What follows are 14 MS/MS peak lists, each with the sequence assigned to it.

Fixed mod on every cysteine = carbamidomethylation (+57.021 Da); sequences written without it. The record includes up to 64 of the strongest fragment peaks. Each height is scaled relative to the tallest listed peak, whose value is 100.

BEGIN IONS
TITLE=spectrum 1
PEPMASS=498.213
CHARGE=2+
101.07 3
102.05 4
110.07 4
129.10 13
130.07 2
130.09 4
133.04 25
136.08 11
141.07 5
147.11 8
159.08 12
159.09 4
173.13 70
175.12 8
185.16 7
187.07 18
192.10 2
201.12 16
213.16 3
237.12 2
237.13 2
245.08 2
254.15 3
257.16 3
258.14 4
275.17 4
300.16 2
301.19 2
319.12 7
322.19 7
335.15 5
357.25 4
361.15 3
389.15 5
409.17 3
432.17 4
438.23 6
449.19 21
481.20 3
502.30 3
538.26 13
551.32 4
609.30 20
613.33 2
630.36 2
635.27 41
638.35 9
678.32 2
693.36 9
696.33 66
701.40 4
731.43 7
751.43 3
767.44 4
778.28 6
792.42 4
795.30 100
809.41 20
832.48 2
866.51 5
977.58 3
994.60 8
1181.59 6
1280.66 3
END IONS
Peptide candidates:
  SLCWNCR	firm
Matched intensity: 46%; Precursor neutral mass: 994.411 Da
Peak identities:
133.04: imm C(cam)
159.09: imm W
173.13: a2
175.12: y1
201.12: b2
335.15: y2
361.15: b3
432.17: y3-NH3
449.19: y3
635.27: y4
778.28: y5-NH3
795.30: y5

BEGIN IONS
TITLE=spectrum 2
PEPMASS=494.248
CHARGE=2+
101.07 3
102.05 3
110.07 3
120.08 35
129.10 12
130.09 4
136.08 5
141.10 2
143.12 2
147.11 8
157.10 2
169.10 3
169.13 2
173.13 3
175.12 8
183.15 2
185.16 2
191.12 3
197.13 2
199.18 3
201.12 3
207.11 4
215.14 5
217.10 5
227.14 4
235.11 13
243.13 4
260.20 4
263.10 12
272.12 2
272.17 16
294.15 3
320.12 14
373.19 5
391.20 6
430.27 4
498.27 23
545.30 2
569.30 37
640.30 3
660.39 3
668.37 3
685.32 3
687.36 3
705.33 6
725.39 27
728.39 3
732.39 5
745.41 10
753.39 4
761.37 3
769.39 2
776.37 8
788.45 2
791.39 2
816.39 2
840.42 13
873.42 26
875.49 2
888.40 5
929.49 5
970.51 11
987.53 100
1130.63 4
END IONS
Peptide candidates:
  FDGVAPEPR	firm
Matched intensity: 39%; Precursor neutral mass: 986.481 Da
Peak identities:
102.05: imm E
120.08: imm F
175.12: y1
235.11: a2
263.10: b2
272.12: internal-DGV
272.17: y2
320.12: b3
498.27: y4
569.30: y5
668.37: y6
725.39: y7
840.42: y8

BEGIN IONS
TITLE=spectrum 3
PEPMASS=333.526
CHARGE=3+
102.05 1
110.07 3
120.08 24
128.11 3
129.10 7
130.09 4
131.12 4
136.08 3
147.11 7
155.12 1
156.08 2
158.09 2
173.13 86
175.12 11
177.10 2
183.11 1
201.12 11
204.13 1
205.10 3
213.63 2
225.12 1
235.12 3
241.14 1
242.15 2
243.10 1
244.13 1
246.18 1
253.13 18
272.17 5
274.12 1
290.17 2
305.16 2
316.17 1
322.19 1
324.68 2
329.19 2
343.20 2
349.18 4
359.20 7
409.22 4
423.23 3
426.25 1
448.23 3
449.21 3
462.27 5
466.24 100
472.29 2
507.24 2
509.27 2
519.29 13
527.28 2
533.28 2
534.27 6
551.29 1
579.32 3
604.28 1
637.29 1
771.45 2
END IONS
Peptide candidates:
  DKVPSLSPR	good
Matched intensity: 8%; Precursor neutral mass: 997.556 Da
Peak identities:
158.09: y1-NH3
175.12: y1
244.13: b2
272.17: y2
343.20: b3
359.20: y3
472.29: y4
509.27: b5-H2O
527.28: b5

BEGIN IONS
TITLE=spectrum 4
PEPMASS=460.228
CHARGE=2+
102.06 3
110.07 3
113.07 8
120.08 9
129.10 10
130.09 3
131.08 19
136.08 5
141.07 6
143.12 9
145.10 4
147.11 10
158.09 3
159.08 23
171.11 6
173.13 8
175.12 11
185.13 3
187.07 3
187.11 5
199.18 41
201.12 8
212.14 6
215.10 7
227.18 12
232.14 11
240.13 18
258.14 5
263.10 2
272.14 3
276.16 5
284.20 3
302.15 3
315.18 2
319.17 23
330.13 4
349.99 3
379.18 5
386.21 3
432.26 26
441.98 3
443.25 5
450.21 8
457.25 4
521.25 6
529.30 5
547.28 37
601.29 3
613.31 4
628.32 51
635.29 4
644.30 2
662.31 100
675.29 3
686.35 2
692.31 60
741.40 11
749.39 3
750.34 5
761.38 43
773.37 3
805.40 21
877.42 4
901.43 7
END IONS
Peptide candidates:
  GTVDDISGR	firm
Matched intensity: 49%; Precursor neutral mass: 918.441 Da
Peak identities:
131.08: a2
141.07: b2-H2O
158.09: y1-NH3
159.08: b2
173.13: internal-TV-CO
175.12: y1
187.11: internal-VD-CO
201.12: internal-TV
215.10: internal-VD
232.14: y2
240.13: b3-H2O
258.14: b3
302.15: y3-NH3
319.17: y3
330.13: internal-VDD
432.26: y4
547.28: y5
644.30: y6-H2O
662.31: y6
761.38: y7

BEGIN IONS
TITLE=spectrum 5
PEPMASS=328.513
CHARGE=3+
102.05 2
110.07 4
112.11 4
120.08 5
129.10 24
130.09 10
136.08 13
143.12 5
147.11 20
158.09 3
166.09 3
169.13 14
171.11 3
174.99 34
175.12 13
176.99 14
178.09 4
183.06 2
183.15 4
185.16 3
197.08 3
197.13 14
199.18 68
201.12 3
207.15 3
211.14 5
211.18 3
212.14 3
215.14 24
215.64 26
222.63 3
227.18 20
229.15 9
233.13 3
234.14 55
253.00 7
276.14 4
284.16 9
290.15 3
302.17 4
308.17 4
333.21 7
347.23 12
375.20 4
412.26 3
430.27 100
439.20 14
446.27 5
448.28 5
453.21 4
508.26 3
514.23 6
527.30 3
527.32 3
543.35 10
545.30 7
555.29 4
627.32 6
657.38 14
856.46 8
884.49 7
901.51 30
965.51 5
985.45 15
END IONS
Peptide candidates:
  M[Oxidation]KYPTLSK	firm
Matched intensity: 41%; Precursor neutral mass: 982.517 Da
Peak identities:
129.10: y1-H2O
130.09: y1-NH3
136.08: imm Y
147.11: y1
212.14: b2-CH4SO
215.64: y4-H2O++
234.14: y2
276.14: b2
284.16: internal-TLS-H2O
302.17: internal-TLS
347.23: y3
375.20: b3-CH4SO
430.27: y4-H2O
439.20: b3
448.28: y4
527.32: y5-H2O

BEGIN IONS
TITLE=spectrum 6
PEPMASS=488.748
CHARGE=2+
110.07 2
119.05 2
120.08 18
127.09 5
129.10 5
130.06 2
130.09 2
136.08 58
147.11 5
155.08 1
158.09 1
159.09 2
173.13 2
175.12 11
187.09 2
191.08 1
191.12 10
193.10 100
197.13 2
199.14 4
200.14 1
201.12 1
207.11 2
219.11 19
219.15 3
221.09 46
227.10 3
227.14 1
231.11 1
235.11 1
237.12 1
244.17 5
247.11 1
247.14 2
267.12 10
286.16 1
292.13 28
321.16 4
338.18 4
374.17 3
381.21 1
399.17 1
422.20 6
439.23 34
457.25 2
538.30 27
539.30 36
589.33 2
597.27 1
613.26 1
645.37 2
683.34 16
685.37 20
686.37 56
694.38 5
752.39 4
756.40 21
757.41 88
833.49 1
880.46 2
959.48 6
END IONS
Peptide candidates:
  GYAFVTYR	firm
Matched intensity: 59%; Precursor neutral mass: 975.481 Da
Peak identities:
120.08: imm F
136.08: imm Y
158.09: y1-NH3
173.13: internal-VT-CO
175.12: y1
191.12: internal-AF-CO
193.10: a2
201.12: internal-VT
207.11: internal-YA-CO
219.11: internal-AF
219.15: internal-FV-CO
221.09: b2
235.11: internal-YA
247.14: internal-FV
292.13: b3
321.16: y2-NH3
338.18: y2
422.20: y3-NH3
439.23: y3
538.30: y4
685.37: y5
756.40: y6

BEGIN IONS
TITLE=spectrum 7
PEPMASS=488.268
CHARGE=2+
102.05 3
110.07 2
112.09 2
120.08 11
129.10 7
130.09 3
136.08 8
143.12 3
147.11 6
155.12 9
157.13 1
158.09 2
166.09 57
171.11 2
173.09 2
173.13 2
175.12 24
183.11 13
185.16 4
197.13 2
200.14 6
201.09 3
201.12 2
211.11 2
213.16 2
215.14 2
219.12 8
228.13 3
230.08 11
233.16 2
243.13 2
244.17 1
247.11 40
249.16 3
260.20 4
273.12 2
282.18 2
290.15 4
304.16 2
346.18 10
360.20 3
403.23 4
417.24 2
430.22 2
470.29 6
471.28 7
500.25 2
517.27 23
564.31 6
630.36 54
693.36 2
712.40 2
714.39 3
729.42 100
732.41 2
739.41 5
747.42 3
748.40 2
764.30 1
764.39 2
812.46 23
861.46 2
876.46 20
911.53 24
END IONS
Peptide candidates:
  VM[Oxidation]VLNIDR	firm
Matched intensity: 62%; Precursor neutral mass: 974.521 Da
Peak identities:
112.09: imm R-NH3
158.09: y1-NH3
175.12: y1
183.11: b2-CH4SO
185.16: internal-VL-CO
200.14: internal-LN-CO
213.16: internal-VL
219.12: a2
228.13: internal-LN
247.11: b2
273.12: y2-NH3
282.18: b3-CH4SO
290.15: y2
346.18: b3
360.20: internal-M[Oxidation]VL
403.23: y3
430.22: y7-NH3++
500.25: y4-NH3
517.27: y4
630.36: y5
712.40: y6-NH3
729.42: y6
812.46: y7-CH4SO
876.46: y7

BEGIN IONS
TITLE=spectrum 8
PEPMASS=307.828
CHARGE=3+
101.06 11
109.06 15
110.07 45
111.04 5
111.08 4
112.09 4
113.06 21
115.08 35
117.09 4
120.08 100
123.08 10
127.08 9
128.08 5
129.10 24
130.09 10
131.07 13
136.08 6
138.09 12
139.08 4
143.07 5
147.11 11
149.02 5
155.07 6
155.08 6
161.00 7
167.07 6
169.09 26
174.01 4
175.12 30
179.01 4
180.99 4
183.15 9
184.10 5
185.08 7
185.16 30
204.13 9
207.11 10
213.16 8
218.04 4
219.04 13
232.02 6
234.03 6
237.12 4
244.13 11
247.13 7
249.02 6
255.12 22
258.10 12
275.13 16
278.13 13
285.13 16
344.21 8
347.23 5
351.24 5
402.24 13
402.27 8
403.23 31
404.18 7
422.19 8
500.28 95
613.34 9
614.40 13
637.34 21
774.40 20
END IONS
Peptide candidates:
  FHHPLDR	good
Matched intensity: 45%; Precursor neutral mass: 920.462 Da
Peak identities:
110.07: imm H
112.09: imm R-NH3
120.08: imm F
143.07: b2++
175.12: y1
247.13: internal-HH-CO
275.13: internal-HH
285.13: b2
403.23: y3
404.18: b3-H2O
422.19: b3
500.28: y4
637.34: y5
774.40: y6

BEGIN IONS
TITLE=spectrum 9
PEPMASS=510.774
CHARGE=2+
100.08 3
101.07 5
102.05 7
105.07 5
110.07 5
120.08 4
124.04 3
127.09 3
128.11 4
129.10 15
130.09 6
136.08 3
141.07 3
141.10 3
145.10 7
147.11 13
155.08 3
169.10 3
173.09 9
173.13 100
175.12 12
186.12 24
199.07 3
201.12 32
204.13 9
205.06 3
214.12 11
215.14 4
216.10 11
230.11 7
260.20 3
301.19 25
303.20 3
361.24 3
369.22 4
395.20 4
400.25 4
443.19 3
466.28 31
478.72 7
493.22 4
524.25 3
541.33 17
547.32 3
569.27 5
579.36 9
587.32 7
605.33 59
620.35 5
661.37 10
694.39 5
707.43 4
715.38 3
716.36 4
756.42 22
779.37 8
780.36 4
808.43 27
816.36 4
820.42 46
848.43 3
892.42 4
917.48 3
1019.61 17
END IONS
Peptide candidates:
  SLSQPM[Oxidation]TLK	firm
Matched intensity: 51%; Precursor neutral mass: 1019.533 Da
Peak identities:
101.07: imm Q
129.10: y1-H2O
130.09: y1-NH3
147.11: y1
173.13: a2
201.12: b2
215.14: internal-TL
216.10: internal-SQ
260.20: y2
361.24: y3
541.33: y5-CH4SO
587.32: y5-H2O
605.33: y5
715.38: y6-H2O
716.36: y6-NH3
756.42: y7-CH4SO
820.42: y7

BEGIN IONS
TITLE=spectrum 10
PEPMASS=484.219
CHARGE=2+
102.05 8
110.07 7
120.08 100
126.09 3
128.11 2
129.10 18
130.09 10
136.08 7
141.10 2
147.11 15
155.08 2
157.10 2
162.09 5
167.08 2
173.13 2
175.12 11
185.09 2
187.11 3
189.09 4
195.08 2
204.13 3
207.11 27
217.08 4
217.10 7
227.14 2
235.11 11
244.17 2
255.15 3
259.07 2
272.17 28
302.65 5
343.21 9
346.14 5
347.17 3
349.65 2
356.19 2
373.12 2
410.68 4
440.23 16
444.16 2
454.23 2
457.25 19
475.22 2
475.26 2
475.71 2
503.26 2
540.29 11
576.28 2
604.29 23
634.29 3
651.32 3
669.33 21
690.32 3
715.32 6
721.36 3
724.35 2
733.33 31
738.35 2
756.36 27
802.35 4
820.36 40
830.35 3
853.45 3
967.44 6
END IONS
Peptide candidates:
  FSEM[Oxidation]NAPR	firm
Matched intensity: 74%; Precursor neutral mass: 966.423 Da
Peak identities:
102.05: imm E
120.08: imm F
175.12: y1
189.09: internal-SE-CO
207.11: a2
217.08: internal-SE
217.10: b2-H2O
235.11: b2
255.15: y2-NH3
272.17: y2
302.65: y5++
343.21: y3
346.14: b3-H2O
410.68: y7++
440.23: y4-NH3
457.25: y4
540.29: y5-CH4SO
604.29: y5
669.33: y6-CH4SO
715.32: y6-H2O
733.33: y6
756.36: y7-CH4SO
802.35: y7-H2O
820.36: y7

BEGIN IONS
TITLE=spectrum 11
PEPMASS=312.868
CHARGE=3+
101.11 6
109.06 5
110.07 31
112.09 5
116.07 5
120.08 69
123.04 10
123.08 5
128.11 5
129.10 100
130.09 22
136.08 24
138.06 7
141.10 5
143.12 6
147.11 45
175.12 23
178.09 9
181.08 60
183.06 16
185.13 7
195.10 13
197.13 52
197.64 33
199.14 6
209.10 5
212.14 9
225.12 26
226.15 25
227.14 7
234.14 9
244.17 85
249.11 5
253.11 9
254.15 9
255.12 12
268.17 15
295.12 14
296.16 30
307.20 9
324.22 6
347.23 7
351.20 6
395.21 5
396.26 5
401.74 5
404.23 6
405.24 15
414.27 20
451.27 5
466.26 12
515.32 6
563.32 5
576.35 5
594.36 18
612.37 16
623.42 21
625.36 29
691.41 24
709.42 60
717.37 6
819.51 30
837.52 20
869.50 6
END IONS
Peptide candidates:
  VKPPTGIPK	firm
Matched intensity: 47%; Precursor neutral mass: 935.582 Da
Peak identities:
101.11: imm K
129.10: y1-H2O
130.09: y1-NH3
147.11: y1
226.15: y2-H2O
227.14: y2-NH3
244.17: y2
268.17: internal-GIP
296.16: internal-PPT
396.26: y4-H2O
414.27: y4
466.26: internal-PPTGI
515.32: y5
563.32: b6-NH3
594.36: y6-H2O
612.37: y6
691.41: y7-H2O
709.42: y7
819.51: y8-H2O
837.52: y8

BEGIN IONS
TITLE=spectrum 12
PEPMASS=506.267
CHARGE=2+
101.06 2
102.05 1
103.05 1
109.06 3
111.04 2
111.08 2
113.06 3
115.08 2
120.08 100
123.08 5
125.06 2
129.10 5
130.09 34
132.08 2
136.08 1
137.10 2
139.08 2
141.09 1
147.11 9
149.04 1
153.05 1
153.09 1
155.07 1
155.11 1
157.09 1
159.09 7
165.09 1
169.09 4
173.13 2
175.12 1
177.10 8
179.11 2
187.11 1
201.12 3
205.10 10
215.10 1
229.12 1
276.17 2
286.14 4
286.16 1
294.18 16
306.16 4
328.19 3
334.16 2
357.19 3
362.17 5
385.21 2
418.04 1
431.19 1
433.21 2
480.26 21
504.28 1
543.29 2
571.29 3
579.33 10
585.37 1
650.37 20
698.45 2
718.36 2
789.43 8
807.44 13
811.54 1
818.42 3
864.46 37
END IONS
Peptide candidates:
  FGEVVWFK	firm
Matched intensity: 76%; Precursor neutral mass: 1010.519 Da
Peak identities:
102.05: imm E
120.08: imm F
129.10: y1-H2O
130.09: y1-NH3
147.11: y1
159.09: imm W
177.10: a2
201.12: internal-EV-CO
205.10: b2
229.12: internal-EV
276.17: y2-H2O
286.14: internal-GEV
294.18: y2
306.16: internal-WF-CO
328.19: internal-EVV
334.16: internal-WF
385.21: internal-GEVV
433.21: b4
480.26: y3
579.33: y4
718.36: b6
789.43: y6-H2O
807.44: y6
864.46: y7

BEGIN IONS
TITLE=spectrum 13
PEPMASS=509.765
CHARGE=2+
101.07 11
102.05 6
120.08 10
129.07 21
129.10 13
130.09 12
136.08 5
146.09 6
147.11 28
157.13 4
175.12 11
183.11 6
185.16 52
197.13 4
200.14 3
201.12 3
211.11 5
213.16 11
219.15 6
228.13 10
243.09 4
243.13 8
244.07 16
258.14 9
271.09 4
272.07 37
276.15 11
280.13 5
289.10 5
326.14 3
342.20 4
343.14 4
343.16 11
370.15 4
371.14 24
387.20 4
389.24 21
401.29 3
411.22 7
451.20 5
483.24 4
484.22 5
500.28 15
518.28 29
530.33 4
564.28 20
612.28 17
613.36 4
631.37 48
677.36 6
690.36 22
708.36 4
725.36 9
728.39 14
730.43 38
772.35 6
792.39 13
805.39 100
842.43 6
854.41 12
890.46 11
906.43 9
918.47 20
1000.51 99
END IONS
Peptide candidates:
  QCVLELEK	firm
Matched intensity: 39%; Precursor neutral mass: 1017.515 Da
Peak identities:
101.07: a1
102.05: imm E
129.10: y1-H2O
130.09: y1-NH3
147.11: y1
258.14: y2-H2O
271.09: b2-H2O
272.07: b2-NH3
276.15: y2
289.10: b2
342.20: internal-VLE
370.15: b3-H2O
371.14: b3-NH3
389.24: y3
483.24: b4-H2O
484.22: b4-NH3
518.28: y4
612.28: b5-H2O
613.36: y5-H2O
631.37: y5
725.36: b6-H2O
730.43: y6
854.41: b7-H2O
890.46: y7

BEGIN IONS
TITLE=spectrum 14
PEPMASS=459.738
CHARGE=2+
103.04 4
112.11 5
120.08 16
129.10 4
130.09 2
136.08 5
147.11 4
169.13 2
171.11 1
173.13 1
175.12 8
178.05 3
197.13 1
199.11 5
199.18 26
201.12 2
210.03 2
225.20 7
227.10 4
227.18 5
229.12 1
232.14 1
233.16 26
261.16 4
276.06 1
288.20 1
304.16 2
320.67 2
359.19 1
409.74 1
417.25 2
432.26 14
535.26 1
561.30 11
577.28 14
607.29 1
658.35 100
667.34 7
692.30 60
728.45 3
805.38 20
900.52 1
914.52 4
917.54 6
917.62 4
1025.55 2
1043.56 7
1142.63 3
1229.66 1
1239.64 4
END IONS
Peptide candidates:
  LLDCLER	firm
Matched intensity: 33%; Precursor neutral mass: 917.461 Da
Peak identities:
175.12: y1
199.18: a2
227.18: b2
304.16: y2
417.25: y3
577.28: y4
692.30: y5
805.38: y6

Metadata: Material from Nicotiana benthamiana was analysed. The proteins underwent trypsin digestion. The software merged each recognised isotope cluster into one peak at charge 1.